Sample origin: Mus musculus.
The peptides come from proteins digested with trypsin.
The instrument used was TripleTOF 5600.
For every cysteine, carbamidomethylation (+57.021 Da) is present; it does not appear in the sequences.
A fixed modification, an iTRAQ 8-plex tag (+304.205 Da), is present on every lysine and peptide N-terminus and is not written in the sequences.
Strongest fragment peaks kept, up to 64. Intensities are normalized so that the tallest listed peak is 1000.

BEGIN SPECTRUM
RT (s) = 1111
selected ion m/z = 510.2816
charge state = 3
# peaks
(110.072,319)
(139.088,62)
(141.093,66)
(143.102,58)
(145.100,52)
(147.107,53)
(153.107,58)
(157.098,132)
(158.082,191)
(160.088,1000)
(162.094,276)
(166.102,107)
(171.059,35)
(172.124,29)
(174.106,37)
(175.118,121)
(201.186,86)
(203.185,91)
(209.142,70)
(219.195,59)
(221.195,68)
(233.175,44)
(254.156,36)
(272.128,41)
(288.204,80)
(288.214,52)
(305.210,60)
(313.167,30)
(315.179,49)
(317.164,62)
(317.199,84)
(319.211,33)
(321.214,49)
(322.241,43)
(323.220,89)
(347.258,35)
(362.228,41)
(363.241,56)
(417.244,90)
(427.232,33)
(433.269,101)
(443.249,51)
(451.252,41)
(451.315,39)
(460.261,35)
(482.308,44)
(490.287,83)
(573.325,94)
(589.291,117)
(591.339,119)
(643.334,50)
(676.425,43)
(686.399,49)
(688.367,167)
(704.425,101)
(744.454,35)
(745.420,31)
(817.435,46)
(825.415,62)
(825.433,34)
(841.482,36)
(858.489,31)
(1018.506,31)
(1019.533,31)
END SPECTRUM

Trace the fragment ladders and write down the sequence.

Neutral precursor mass: 1527.823 Da, from m/z 510.2816 at charge 3+.

y series from the C-terminal end, starting value H2O + H+ (19.018):
y1 175.118: +156.100 = R
y2 288.204: +113.086 = L/I
y3 417.244: +129.040 = E
y5 589.291: +172.047 = a mass that would fit D + G
y6 688.367: +99.076 = V
y7 825.415: +137.048 = H
Going from the last y ion to the whole peptide (MH+): 703.42 = a stretch of undetermined residues

b series (read from the N-terminus; start 1.007, a proton):
b1 433.269: +432.262 = Q with the terminal +304.21
b2 490.287: +57.018 = G
b3 591.339: +101.052 = T
b4 704.425: +113.086 = L/I
b5 841.482: +137.057 = H

Together the steps give QGTLHV(172.047 Da)ELR, with each open stretch written as its mass. Mass does not tell L from I, so L stands for either.

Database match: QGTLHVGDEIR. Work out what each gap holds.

GD accounts for the 172.047 gap (calc. 172.048).
Total: 1527.831 Da calculated, 1527.823 Da from the precursor.

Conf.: 99%
Peak assignments:
175.118 → y1
288.204 → y2
417.244 → y3
589.291 → y5
688.367 → y6
825.415 → y7
433.269 → b1
490.287 → b2
591.339 → b3
704.425 → b4
841.482 → b5
573.325 → b3-H2O
676.425 → a4
110.072 → immonium H
305.210 → intact tag